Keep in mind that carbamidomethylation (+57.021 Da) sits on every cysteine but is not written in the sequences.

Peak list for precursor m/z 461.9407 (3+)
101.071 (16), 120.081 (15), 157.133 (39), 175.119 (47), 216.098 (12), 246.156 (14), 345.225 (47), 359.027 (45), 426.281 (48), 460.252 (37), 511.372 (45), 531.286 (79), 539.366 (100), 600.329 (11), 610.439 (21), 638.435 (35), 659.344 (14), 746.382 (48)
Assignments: 175.119 y(1) +R, 246.156 y(2) +A, 345.225 y(3) +V, 460.252 y(4) +D, 531.286 y(5) +A, 659.344 y(6) +Q, 746.382 y(7) +S, 426.281 b(4), 539.366 b(5) +I, 638.435 b(6) +V, 511.372 a(5), 610.439 a(6), 216.098 internal-SQ, 101.071 imm(Q)
Best hit: RLVGIVSQADVAR 0.99
Modifications: none | Molecular formula: C59H106N20O18 | Calculated mass: 1382.7994 Da | Error: +0.6 ppm | Matched intensity: 84% | Neutral mass: 1382.800 Da

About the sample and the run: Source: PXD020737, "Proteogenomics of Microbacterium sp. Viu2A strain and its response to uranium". The biological material was derived from Microbacterium sp. The sample: strain: Viu2A. The proteins had been digested by trypsin. Which instrument? Q Exactive HF.